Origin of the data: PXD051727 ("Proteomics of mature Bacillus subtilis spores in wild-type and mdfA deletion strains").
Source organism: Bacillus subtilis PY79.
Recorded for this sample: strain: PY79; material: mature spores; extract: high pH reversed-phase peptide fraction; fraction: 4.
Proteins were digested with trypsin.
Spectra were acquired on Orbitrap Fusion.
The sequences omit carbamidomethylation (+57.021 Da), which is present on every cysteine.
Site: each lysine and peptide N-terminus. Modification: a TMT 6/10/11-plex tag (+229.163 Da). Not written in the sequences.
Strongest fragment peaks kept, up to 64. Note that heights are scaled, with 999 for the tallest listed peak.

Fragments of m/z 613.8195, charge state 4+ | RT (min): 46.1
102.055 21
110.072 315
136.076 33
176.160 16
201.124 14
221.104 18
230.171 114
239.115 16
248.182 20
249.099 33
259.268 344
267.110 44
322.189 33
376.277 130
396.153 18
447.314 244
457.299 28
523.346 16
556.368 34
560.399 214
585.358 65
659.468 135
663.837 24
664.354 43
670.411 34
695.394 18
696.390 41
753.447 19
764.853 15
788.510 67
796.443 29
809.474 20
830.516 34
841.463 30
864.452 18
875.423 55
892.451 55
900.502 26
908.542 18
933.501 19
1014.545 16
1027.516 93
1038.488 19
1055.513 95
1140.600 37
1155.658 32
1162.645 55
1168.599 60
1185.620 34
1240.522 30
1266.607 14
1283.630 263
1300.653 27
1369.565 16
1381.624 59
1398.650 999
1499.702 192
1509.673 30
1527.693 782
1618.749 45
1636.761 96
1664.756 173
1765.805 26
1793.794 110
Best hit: YRDNNYLDDEHEVIAK
Conf.: near certain, 99%
Calculated mass: 2451.2436 Da
Error: +2.2 ppm
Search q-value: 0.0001
Protein match: Spore coat protein E (cotE, P14016)
Location: 91-106
Measured neutral mass: 2451.249 Da
Order not fixed by the main ion series: Y1-N5
Peak labels: 102.055: imm. E | 110.072: imm. H | 136.076: imm. Y | 230.171: tag ion | 239.115: int(EH-CO) | 249.099: int(EH-H2O) | 267.110: int(EH) | 376.277: y1+ | 396.153: int(EHE) | 447.314: y2+ | 560.399: y3+ | 659.468: y4+ | 788.510: y5+ | 864.452: a5+ | 875.423: b5-NH3+ | 892.451: b5+ | 908.542: y6-NH3+ | 1027.516: a6+ | 1038.488: b6-NH3+ | 1055.513: b6+ | 1140.600: a7+ | 1168.599: b7+ | 1266.607: b8-NH3+ | 1283.630: b8+ | 1381.624: b9-NH3+ | 1398.650: b9+ | 1499.702: a10+ | 1509.673: b10-H2O+ | 1527.693: b10+ | 1636.761: a11+ | 1664.756: b11+ | 1765.805: a12+ | 1793.794: b12+